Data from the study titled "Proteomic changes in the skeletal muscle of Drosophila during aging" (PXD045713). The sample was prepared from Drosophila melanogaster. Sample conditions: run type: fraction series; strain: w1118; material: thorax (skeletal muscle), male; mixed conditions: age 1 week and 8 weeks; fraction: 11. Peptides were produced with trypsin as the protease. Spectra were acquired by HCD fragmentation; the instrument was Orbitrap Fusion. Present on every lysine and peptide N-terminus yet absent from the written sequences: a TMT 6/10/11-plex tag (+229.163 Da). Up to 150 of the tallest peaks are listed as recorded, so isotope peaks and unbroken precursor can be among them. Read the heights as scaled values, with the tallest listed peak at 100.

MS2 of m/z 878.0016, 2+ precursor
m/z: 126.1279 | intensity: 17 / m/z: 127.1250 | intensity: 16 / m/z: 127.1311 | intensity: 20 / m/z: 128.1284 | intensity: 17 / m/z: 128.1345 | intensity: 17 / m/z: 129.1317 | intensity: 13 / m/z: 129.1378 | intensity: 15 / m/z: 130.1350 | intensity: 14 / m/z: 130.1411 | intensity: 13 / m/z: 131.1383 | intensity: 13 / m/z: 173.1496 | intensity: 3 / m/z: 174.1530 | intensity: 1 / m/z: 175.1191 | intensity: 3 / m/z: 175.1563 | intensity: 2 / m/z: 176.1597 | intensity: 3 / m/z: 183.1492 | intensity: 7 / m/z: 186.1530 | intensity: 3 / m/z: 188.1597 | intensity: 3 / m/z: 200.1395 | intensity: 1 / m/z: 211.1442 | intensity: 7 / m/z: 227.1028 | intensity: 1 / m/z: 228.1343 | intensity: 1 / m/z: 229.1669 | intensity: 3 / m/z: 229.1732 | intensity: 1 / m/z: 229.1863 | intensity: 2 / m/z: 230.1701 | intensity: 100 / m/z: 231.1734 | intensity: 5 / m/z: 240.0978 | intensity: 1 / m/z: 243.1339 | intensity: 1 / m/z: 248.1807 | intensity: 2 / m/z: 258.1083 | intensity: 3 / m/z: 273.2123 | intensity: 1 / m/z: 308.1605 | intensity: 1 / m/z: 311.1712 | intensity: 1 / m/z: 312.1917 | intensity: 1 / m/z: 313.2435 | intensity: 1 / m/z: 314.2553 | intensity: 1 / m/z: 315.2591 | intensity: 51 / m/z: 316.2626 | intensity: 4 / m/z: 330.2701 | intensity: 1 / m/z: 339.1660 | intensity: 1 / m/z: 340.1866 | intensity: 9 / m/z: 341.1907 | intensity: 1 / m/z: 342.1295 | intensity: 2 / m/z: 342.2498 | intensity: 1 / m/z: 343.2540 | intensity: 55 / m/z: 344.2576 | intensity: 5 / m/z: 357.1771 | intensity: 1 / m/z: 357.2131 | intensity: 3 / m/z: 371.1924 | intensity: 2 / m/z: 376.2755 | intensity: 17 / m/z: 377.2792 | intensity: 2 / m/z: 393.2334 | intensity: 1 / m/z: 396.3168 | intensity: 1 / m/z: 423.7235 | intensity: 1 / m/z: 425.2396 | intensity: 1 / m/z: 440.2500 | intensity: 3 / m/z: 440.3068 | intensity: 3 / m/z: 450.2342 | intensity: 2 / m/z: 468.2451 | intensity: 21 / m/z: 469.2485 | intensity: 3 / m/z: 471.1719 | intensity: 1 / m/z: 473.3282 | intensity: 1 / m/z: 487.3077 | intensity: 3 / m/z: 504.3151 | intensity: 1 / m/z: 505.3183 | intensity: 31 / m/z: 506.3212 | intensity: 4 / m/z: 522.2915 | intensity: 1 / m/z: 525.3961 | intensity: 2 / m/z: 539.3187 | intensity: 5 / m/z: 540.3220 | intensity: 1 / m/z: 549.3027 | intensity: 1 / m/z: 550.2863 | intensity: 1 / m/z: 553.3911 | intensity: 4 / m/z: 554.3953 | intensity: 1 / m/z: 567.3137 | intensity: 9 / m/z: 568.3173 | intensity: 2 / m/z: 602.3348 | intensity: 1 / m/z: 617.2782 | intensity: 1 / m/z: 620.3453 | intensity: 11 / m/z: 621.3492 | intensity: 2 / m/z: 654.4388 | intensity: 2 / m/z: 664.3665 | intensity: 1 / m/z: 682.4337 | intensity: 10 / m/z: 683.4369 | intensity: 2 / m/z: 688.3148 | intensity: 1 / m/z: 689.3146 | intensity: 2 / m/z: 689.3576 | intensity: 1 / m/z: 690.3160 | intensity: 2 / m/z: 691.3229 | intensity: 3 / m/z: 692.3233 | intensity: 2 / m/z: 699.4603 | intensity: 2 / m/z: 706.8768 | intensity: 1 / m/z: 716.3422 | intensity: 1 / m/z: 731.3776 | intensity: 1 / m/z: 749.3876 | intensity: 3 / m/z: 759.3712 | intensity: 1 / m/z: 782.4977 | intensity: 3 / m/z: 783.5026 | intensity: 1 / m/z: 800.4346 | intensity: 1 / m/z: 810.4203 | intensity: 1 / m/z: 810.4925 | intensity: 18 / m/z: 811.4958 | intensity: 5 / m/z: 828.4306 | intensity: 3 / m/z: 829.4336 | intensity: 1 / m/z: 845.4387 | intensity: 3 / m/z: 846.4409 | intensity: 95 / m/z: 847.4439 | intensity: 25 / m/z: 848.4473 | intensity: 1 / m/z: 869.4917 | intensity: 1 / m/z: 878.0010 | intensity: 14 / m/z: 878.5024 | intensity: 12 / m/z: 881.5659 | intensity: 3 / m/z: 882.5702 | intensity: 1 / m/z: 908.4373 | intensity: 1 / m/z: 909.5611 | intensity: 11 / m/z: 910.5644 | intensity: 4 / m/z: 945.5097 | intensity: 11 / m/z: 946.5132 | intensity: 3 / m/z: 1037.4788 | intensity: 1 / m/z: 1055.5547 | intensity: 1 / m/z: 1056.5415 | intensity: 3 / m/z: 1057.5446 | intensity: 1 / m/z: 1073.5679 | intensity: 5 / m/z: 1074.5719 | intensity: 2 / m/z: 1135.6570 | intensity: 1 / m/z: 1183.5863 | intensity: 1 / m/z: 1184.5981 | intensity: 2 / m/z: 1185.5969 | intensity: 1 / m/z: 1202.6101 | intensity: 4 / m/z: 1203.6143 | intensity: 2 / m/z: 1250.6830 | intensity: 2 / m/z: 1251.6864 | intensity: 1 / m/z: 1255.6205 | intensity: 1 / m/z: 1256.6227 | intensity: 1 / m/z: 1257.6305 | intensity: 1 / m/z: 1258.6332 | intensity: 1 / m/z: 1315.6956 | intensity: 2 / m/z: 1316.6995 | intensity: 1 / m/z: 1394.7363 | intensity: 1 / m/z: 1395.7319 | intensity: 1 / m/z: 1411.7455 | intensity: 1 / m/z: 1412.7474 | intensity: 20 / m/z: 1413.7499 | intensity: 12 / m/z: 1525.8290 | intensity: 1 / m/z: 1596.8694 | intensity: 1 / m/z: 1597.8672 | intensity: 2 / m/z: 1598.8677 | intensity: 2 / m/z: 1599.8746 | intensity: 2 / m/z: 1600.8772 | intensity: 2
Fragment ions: y(1) at 376.2755, y(2) at 505.3183, y(3) at 620.3453, y(4) at 749.3876, y(5) at 846.4409, y(5)^2 at 423.7235, y(6) at 945.5097, y(7) at 1073.5679, y(8) at 1202.6101, y(9) at 1315.6956, y(10) at 1412.7474, y(10)^2 at 706.8768, b(1) at 343.2540, b(2) at 440.3068, b(3) at 553.3911, b(4) at 682.4337, b(5) at 810.4925, b(6) at 909.5611, b(8) at 1135.6570, b(9) at 1250.6830, y(2)-H2O at 487.3077, y(3)-H2O at 602.3348, y(4)-H2O at 731.3776, y(5)-H2O at 828.4306, y(7)-H2O at 1055.5547, y(7)-NH3 at 1056.5415, y(8)-H2O at 1184.5981, y(10)-H2O at 1394.7363, y(10)-NH3 at 1395.7319, a(1) at 315.2591, a(3) at 525.3961, a(4) at 654.4388, a(5) at 782.4977, a(6) at 881.5659, precursor-NH3^2 at 869.4917, precursor^2 at 878.0010, internal PL-CO at 183.1492, internal QV-CO at 200.1395, internal PL at 211.1442, internal PE at 227.1028, internal QV at 228.1343, internal EQ-H2O at 240.0978, internal LE at 243.1339, internal EQ at 258.1083, internal EQV-H2O at 339.1660, internal PLE at 340.1866, internal PED at 342.1295, internal EQV at 357.1771, internal LEQ at 371.1924, internal PLEQ at 468.2451, internal PEDE at 471.1719, internal PLEQV at 567.3137, internal PLEQVP at 664.3665, cleaved tag at 230.1701, tag reporter at 126.1279, tag reporter at 127.1250, tag reporter at 127.1311, tag reporter at 128.1284, tag reporter at 128.1345, tag reporter at 129.1317, tag reporter at 129.1378, tag reporter at 130.1350, tag reporter at 130.1411, tag reporter at 131.1383, cleaved tag 13C at 231.1734, a(1) 13C at 316.2626, internal PLE 13C at 341.1907, b(1) 13C at 344.2576, y(1) 13C at 377.2792, internal PLEQ 13C at 469.2485, y(2) 13C at 506.3212, b(3) 13C at 554.3953, internal PLEQV 13C at 568.3173, y(3) 13C at 621.3492, b(4) 13C at 683.4369, a(5) 13C at 783.5026, b(5) 13C at 811.4958, y(5)-H2O 13C at 829.4336, y(5) 13C at 847.4439, y(5) 13C2 at 848.4473, precursor^2 13C at 878.5024, a(6) 13C at 882.5702, b(6) 13C at 910.5644, y(6) 13C at 946.5132, y(7)-NH3 13C at 1057.5446, y(7) 13C at 1074.5719, y(8)-H2O 13C at 1185.5969, y(8) 13C at 1203.6143, b(9) 13C at 1251.6864, y(9) 13C at 1316.6995, y(10) 13C at 1413.7499
ID: IPLEQVPEDEK (99%)
Modified residues: only the fixed ones | Monoisotopic mass: 1753.9868 Da | Precursor mass error: +1.1 ppm | Share of listed intensity explained: 90% | Bonds covered: 10 of 10 | Protein: 1-Acylglycerol-3-phosphate O-acyltransferase 3, isoform E (Agpat3, D5AEK7) | Taxon: Drosophila melanogaster | Precursor neutral mass: 1753.989 Da | Stretches of unproven order: none